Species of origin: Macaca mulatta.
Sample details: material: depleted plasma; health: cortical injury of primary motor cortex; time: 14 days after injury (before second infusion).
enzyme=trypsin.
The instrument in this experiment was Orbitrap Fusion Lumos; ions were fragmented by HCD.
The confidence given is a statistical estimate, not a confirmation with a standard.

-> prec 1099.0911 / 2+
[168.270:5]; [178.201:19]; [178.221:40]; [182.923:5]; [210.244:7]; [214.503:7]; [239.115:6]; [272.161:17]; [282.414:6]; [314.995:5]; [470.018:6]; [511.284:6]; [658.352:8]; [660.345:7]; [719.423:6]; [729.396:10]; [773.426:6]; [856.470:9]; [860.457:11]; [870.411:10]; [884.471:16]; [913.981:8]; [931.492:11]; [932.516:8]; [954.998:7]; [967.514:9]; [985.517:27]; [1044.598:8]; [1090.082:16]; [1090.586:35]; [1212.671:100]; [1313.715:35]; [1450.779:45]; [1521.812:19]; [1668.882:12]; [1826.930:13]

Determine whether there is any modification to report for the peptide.
No modification to report.

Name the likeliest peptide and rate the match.
SLAVGTFAHTPALASLGLSNNR
ID confidence: 0.99
Close rivals: none

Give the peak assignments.
660.345: y6
773.426: y7
860.457: y8
931.492: y9
1212.671: y12
1313.715: y13
1450.779: y14
1521.812: y15
1668.882: y16
1826.930: y18
913.981: y18^2
272.161: b3
884.471: b9
985.517: b10
954.998: b20^2
511.284: b6-H2O
658.352: b7-H2O
729.396: b8-H2O
967.514: b10-H2O
856.470: a9
1090.082: precursor-H2O^2
1090.586: precursor-NH3^2
239.115: HT internal

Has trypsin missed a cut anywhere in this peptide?
None were missed.